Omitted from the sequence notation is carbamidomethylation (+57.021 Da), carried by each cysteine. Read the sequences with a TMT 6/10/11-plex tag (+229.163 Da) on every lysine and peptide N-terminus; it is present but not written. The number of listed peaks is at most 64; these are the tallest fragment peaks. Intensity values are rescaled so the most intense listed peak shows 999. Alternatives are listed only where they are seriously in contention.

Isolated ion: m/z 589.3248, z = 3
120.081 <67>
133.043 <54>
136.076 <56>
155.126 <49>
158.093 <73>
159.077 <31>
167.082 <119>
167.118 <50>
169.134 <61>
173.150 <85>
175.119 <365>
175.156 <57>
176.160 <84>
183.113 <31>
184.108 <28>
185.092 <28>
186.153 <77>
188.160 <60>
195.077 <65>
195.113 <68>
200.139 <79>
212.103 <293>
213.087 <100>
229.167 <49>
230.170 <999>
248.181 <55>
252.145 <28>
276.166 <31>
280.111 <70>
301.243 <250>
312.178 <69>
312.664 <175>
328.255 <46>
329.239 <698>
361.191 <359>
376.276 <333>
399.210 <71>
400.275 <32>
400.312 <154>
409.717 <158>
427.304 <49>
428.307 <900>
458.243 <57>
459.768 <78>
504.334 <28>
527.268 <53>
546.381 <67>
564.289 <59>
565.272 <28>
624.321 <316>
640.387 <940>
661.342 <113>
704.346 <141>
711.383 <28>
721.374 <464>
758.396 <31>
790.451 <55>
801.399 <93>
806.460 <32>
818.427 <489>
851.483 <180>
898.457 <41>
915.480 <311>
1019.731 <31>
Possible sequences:
1) VVPDPNPPPPQSHR 99%
Chemical formula: C76[13C]4H125N22[15N]O22
Backbone bonds with an ion: 11 of 13
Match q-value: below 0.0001
Protein: ERBB receptor feedback inhibitor 1 (Errfi1, Q99JZ7)
Taxon: Mus musculus
Observed mass: 1764.953 Da
Order taken from the database: P3-D4, P5-N6
Assigned peaks:
120.081 <67> (none)
133.043 <54> (none)
136.076 <56> (none)
155.126 <49> (none)
158.093 <73> (y1-NH3)
159.077 <31> (none)
167.082 <119> (none)
167.118 <50> (internal PP-CO)
169.134 <61> (none)
173.150 <85> (none)
175.119 <365> (y1)
175.156 <57> (none)
176.160 <84> (none)
183.113 <31> (none)
184.108 <28> (internal PN-CO)
185.092 <28> (internal PD-CO)
186.153 <77> (none)
188.160 <60> (none)
195.077 <65> (none)
195.113 <68> (internal PP)
200.139 <79> (none)
212.103 <293> (internal PN)
213.087 <100> (internal PD)
229.167 <49> (none)
230.170 <999> (tag ion)
248.181 <55> (none)
252.145 <28> (none)
276.166 <31> (none)
280.111 <70> (none)
301.243 <250> (a1)
312.178 <69> (y2)
312.664 <175> (y5²⁺)
328.255 <46> (none)
329.239 <698> (b1)
361.191 <359> (y6²⁺)
376.276 <333> (none)
399.210 <71> (y3)
400.275 <32> (none)
400.312 <154> (a2)
409.717 <158> (y7²⁺)
427.304 <49> (none)
428.307 <900> (b2)
458.243 <57> (y8²⁺)
459.768 <78> (none)
504.334 <28> (none)
527.268 <53> (y4)
546.381 <67> (none)
564.289 <59> (none)
565.272 <28> (none)
624.321 <316> (y5)
640.387 <940> (b4)
661.342 <113> (none)
704.346 <141> (y6-NH3)
711.383 <28> (none)
721.374 <464> (y6)
758.396 <31> (none)
790.451 <55> (none)
801.399 <93> (y7-NH3)
806.460 <32> (none)
818.427 <489> (y7)
851.483 <180> (b6)
898.457 <41> (y8-NH3)
915.480 <311> (y8)
1019.731 <31> (none)

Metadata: The sample is from Mus musculus. The sample: material: liver. Digestion was done with trypsin. MS/MS acquired on Q Exactive HF.